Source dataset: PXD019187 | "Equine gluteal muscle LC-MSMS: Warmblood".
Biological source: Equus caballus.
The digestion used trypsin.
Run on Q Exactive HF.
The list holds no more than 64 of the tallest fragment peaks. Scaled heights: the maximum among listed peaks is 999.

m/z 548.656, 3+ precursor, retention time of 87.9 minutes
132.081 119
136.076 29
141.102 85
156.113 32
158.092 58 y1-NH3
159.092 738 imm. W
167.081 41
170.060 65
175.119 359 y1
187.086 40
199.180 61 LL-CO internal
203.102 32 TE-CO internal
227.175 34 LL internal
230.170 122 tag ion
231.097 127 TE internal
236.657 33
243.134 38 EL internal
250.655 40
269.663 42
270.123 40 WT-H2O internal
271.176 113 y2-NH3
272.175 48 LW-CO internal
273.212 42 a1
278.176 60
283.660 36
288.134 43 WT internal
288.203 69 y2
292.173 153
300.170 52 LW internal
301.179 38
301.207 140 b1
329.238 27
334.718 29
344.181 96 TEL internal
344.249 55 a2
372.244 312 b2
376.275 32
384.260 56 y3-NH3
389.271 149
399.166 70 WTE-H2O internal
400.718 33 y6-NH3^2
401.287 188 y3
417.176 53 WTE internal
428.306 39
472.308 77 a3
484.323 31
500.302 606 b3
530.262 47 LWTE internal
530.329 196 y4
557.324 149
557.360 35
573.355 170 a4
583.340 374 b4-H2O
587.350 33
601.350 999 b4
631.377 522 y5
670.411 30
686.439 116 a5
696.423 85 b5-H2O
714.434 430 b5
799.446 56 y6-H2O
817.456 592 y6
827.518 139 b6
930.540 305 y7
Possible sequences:
1) (tmt)-AAQTLLWTELIR, probability 99%
Monoisotopic mass: 1642.9609 Da; Matched intensity: 85%; Bond coverage: 11 of 11; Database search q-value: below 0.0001; From protein: NADH dehydrogenase [ubiquinone] iron-sulfur protein 8, mitochondrial (NDUFS8, A0A9L0TR49); Position in protein: 55-66; Measured neutral mass: 1642.946 Da; Residues whose order the peaks leave open: none